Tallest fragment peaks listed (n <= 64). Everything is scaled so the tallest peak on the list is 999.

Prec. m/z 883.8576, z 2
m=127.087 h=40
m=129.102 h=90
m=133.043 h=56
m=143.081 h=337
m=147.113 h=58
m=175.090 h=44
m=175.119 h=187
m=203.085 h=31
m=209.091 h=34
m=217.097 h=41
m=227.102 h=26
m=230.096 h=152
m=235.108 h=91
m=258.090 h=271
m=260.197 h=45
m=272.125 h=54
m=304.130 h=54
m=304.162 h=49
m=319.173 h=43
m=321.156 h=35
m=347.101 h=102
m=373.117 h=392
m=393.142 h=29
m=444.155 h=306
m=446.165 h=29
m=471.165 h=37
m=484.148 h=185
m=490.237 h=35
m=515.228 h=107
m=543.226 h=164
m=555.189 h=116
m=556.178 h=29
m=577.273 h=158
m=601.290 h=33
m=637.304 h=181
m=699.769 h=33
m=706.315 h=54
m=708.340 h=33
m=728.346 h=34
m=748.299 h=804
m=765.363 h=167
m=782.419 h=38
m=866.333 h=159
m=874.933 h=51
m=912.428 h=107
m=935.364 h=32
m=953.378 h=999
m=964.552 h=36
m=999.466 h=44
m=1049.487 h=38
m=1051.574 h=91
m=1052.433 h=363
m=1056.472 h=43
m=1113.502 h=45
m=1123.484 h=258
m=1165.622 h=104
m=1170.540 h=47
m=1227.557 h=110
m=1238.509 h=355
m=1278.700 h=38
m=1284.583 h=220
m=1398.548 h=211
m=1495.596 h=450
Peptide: AAEPC(cam)DAVSC(cam)ESWER, firm, 99%
PTMs: carbamidomethylation on C5 and carbamidomethylation on C10; Share of listed intensity explained: 64%; Backbone bonds with an ion: 11 of 14; Neutral mass: 1765.701 Da
Assignments:
953.378  y7
748.299  y12++
1495.596  y12
373.117  internal PC(cam)D
1238.509  y10
143.081  b2
444.155  internal PC(cam)DA
258.090  internal PC(cam)
1123.484  y9
1398.548  y11
175.119  y1
543.226  internal PC(cam)DAV
577.273  y4
230.096  internal PC(cam)-CO
347.101  internal C(cam)DA
133.043  Imm-C(cam)
706.315  y5
272.125  b3
304.162  y2
490.237  y3
209.091  internal EP-H2O
699.769  y11++
935.364  y7-H2O
227.102  internal EP
Likely interfering peptide: FSSC(cam)GGGGGSFGAGGGFGSR/2 at m/z 883.37, with b2 235.108, y3 319.173, y7 637.304, y8 708.340, y9 765.363, y10 912.428, y11 999.466, y13 1113.502, y15 1227.557

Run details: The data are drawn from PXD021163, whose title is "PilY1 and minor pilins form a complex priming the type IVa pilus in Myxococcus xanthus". Organism(s): Myxococcus xanthus DK 1622. Experimental condition: strain: DK1622 derivative. Digestion enzyme: trypsin. Acquired on Q Exactive.